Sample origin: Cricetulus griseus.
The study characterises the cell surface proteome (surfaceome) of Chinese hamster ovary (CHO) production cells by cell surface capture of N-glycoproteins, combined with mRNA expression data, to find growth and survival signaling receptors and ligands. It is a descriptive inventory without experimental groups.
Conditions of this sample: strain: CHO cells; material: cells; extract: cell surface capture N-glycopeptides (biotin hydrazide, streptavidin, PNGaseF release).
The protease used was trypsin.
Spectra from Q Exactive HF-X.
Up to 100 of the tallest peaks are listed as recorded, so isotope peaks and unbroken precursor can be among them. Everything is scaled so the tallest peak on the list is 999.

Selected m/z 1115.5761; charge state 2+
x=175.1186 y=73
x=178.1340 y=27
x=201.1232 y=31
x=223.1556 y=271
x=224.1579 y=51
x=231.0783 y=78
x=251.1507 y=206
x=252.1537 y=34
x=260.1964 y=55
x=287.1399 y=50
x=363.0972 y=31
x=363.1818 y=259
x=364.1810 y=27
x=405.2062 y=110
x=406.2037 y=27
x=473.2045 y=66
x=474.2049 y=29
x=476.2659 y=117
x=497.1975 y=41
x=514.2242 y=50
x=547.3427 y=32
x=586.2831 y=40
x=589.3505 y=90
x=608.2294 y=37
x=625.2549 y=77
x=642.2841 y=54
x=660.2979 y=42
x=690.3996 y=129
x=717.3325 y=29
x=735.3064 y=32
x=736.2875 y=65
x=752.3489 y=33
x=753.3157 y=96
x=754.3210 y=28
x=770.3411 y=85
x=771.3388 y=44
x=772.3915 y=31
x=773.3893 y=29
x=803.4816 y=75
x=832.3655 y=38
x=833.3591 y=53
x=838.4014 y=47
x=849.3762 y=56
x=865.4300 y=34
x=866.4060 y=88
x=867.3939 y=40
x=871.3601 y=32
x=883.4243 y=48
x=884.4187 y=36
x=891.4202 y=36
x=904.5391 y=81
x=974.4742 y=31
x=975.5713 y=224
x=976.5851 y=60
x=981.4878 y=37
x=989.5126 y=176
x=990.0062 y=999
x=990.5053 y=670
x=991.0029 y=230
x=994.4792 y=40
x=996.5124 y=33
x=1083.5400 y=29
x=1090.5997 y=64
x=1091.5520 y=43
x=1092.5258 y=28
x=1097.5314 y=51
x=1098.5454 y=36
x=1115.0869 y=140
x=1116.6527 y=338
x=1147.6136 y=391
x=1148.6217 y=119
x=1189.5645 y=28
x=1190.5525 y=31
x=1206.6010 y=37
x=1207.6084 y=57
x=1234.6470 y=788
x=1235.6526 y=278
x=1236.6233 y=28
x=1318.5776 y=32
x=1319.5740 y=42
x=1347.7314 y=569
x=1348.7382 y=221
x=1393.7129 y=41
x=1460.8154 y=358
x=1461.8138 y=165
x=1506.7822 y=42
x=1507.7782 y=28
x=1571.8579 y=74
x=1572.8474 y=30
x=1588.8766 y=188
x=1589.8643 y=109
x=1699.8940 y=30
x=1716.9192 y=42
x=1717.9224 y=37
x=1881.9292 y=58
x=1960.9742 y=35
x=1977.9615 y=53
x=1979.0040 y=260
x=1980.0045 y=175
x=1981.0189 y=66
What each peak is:
y1 175.1186
y3 363.1818
y4 476.2659
y5 589.3505
y6 690.3996
y7 803.4816
y8 904.5391
y9 975.5713
y10 1090.5997
y11 1147.6136
y12 1234.6470
y13 1347.7314
y14 1460.8154
y15 1588.8766
y16 1716.9192
b5 514.2242
b6 642.2841
b7 770.3411
b8 883.4243
b9 996.5124
b10 1083.5400
y15-NH3 1571.8579
y16-NH3 1699.8940
b5-NH3 497.1975
b6-NH3 625.2549
b7-NH3 753.3157
b8-H2O 865.4300
b8-NH3 866.4060
a2 201.1232
b7-NH3+i 754.3210
b7+i 771.3388
y11+i 1148.6217
y12+i 1235.6526
y13+i 1348.7382
y14+i 1461.8138
y16+i 1717.9224
Candidates: {"LDNGNQQLLSGN[+0.9840]ATLTLIGMR": "99%"}
Formula: C93H160N28O33S; Error: -2.1 ppm; Bond coverage: 15 of 20; Order not shown by the fragments: L1-N5, G19-M20